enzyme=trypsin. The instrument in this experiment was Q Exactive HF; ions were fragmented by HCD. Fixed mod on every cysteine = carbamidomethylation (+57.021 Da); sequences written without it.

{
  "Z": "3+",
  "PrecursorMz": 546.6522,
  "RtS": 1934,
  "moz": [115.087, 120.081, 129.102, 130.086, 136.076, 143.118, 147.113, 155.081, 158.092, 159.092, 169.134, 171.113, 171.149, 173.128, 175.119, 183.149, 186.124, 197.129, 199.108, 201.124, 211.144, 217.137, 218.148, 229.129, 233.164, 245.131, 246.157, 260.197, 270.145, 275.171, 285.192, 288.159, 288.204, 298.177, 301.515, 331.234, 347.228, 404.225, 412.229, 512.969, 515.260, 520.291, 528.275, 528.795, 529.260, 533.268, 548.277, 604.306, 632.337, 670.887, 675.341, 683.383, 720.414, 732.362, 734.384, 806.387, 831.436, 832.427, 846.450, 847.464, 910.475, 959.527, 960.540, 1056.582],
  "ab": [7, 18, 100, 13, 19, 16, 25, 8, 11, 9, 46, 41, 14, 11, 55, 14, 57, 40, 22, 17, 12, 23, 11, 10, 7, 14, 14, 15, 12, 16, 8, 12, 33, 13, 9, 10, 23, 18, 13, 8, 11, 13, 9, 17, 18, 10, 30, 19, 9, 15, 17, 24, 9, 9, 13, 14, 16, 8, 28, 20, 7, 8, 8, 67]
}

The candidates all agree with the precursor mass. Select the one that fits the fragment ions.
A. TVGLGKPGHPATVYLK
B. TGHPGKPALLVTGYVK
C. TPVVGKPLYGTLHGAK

Answer C: TPVVGKPLYGTLHGAK. For the b and y ions, the match counts are 4 for A, 1 for B and 13 for C.

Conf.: firm
Annotated peaks:
- y1-H2O, 129.102
- y10, 1056.582
- a2, 171.113
- y8, 846.450
- y1, 147.113
- y7, 683.383
- b2, 199.108
- immonium Y, 136.076
- y2-NH3, 201.124
- y10^2, 528.795
- y3, 275.171
- y13^2, 670.887
- y1-NH3, 130.086
- b3, 298.177
- y4, 412.229
- y2, 218.148
- y14^2, 720.414
- y15^3, 512.969
- internal VGK, 285.192
- y9, 959.527